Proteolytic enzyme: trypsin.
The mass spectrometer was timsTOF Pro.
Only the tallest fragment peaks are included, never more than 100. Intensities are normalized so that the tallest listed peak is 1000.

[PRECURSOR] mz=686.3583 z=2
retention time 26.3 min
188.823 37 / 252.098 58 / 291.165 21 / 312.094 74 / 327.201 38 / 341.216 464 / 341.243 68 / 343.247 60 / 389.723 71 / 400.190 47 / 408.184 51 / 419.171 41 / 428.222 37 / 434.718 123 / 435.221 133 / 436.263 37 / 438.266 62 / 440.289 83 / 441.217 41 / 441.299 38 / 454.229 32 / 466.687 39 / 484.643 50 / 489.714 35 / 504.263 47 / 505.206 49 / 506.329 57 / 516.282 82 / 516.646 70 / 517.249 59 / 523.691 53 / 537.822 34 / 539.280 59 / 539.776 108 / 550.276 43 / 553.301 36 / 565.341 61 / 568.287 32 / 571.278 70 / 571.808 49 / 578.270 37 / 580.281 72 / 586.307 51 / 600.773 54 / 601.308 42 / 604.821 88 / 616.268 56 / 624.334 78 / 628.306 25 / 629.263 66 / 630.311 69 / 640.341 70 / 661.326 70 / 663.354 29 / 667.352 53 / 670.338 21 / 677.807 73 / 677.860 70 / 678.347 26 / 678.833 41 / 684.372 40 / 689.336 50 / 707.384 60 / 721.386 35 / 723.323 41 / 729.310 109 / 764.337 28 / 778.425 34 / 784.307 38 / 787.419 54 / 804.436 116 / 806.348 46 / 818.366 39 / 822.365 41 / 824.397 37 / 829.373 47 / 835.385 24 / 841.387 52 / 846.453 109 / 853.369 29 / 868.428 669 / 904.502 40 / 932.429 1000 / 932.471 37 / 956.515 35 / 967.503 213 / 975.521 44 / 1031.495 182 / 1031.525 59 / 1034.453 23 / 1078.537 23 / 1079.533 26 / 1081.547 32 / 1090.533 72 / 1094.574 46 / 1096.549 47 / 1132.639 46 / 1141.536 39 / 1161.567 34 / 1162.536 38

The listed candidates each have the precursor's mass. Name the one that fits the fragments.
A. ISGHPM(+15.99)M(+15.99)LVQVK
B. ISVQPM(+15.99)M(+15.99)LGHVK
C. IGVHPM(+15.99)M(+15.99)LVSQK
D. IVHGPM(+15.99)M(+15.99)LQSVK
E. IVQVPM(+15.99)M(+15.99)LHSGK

E fits best.

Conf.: confident
Fragment ions: [(291.165, "y3"), (428.222, "y4"), (932.429, "y8"), (1031.495, "y9"), (580.281, "y10^2"), (341.216, "b3"), (440.289, "b4"), (684.372, "b6"), (1081.547, "b9"), (670.338, "y6-H2O"), (868.428, "y8-CH4SO"), (967.503, "y9-CH4SO"), (1141.536, "y10-H2O"), (571.278, "y10-H2O^2"), (327.201, "internal VQV")]